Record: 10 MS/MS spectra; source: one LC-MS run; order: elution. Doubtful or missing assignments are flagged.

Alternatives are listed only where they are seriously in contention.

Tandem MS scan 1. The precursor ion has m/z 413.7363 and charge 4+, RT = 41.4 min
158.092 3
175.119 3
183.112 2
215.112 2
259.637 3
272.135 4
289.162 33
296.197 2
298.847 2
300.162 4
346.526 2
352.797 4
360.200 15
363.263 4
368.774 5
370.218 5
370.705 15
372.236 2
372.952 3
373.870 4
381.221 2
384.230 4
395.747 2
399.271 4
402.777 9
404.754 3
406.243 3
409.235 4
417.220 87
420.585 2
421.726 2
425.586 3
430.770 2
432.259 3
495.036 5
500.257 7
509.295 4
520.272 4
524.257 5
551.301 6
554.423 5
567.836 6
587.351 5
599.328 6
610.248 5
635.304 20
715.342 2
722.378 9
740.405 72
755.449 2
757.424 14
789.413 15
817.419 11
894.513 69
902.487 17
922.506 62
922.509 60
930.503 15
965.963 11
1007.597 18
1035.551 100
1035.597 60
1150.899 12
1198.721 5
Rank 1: no reliable match

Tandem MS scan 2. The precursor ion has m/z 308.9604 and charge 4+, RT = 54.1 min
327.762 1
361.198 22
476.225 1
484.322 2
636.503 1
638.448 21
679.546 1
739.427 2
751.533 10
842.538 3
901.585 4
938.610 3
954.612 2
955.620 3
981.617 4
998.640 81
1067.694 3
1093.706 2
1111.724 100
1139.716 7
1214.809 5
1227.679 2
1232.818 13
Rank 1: unidentified

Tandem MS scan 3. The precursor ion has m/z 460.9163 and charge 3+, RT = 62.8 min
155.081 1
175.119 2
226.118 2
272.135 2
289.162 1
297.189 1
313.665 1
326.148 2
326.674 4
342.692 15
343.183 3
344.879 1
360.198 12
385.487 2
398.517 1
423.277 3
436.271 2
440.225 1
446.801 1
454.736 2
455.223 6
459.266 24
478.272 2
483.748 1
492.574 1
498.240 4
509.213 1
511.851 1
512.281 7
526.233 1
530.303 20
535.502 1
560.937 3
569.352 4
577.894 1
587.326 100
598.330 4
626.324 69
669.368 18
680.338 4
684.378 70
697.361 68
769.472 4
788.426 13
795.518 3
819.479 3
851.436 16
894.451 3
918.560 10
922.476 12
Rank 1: not identified

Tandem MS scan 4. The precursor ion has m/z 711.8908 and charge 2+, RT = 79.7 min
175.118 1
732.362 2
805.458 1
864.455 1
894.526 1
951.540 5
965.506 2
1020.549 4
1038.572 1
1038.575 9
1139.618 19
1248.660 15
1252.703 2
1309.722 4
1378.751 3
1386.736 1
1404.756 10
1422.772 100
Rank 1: unassigned

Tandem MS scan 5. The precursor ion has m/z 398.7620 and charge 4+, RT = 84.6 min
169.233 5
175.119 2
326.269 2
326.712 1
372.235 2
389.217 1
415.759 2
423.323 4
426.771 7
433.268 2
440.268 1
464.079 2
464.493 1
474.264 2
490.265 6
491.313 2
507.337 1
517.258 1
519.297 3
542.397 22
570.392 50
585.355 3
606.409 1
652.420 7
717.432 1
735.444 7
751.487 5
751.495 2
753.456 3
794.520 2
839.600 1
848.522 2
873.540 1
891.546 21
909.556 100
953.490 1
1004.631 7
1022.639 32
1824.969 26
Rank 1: no peptide assigned

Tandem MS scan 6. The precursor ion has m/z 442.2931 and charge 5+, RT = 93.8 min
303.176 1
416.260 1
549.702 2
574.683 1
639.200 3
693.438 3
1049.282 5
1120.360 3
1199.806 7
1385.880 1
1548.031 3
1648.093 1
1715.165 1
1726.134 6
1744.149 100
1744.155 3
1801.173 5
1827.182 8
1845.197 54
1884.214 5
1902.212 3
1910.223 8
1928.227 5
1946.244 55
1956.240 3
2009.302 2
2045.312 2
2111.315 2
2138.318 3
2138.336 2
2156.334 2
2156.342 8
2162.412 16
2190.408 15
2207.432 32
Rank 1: unknown

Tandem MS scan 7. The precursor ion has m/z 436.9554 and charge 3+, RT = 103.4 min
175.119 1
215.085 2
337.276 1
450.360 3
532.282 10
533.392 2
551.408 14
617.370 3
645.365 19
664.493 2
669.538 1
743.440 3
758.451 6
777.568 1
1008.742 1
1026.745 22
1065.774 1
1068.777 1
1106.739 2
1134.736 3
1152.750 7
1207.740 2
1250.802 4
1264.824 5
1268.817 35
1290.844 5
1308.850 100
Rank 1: unassigned

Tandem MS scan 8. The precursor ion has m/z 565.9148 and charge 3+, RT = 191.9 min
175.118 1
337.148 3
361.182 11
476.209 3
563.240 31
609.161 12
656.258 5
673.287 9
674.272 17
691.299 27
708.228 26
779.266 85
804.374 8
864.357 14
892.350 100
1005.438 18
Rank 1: not identified

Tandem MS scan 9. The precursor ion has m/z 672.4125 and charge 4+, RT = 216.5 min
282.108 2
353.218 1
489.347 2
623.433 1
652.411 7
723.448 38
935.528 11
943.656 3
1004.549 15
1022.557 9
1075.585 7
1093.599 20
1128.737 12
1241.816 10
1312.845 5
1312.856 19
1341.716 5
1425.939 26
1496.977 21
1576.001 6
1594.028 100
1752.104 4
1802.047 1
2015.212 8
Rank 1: none found

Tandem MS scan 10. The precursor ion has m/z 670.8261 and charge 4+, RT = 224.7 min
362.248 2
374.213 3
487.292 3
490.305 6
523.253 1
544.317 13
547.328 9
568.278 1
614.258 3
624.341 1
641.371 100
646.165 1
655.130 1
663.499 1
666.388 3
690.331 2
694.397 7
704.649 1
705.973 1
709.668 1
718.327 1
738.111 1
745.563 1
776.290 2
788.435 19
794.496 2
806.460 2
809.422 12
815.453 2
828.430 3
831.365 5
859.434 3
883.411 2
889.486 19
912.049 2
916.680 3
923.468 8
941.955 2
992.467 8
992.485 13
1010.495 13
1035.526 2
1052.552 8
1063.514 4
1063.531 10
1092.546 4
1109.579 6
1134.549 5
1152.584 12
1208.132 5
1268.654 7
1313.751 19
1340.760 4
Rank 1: no peptide assigned

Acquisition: Species: Physcomitrium patens. The digest was prepared with trypsin. The measurements were made on LTQ Orbitrap Velos.